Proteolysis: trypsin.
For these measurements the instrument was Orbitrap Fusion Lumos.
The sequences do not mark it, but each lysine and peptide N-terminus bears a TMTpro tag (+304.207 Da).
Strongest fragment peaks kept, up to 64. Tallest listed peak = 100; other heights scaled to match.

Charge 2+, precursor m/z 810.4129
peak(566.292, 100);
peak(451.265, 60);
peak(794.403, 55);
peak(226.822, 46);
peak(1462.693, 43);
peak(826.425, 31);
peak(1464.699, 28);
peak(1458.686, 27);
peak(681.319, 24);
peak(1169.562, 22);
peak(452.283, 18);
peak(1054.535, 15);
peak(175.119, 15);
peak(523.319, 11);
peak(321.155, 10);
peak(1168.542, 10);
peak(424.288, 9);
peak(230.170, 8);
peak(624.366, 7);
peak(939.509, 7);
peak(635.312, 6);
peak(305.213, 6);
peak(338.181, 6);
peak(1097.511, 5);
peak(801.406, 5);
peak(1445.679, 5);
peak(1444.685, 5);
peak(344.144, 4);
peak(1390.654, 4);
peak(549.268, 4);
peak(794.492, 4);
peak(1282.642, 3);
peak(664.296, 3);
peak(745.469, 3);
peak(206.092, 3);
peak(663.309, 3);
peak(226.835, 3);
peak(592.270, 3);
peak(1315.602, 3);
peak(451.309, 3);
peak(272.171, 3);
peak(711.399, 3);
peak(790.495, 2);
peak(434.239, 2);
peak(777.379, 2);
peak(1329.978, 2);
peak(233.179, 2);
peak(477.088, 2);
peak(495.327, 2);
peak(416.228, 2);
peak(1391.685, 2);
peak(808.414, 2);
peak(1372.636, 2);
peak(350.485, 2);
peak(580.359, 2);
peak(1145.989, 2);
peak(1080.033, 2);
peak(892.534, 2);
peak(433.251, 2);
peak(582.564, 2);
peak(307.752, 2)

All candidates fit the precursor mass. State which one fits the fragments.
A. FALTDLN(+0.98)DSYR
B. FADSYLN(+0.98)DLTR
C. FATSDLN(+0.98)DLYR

(C)
Ion types: b and y; matched: 8 for A, 6 for B and 17 for C.

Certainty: very high
Annotated peaks: 175.119 -> y1+, 305.213 -> whole tag, 321.155 -> y2-NH3+, 338.181 -> y2+, 344.144 -> DLN(+0.98) internal, 424.288 -> a1+, 433.251 -> y3-H2O+, 434.239 -> y3-NH3+, 451.265 -> y3+, 452.283 -> b1+, 495.327 -> a2+, 523.319 -> b2+, 566.292 -> y4+, 624.366 -> b3+, 663.309 -> y5-H2O+, 664.296 -> y5-NH3+, 681.319 -> y5+, 711.399 -> b4+, 777.379 -> y6-NH3+, 794.403 -> y6+, 801.406 -> precursor-H2O++, 808.414 -> b5-H2O+, 826.425 -> b5+, 939.509 -> b6+, 1054.535 -> b7+, 1097.511 -> y9+, 1168.542 -> y10+, 1169.562 -> b8+, 1282.642 -> b9+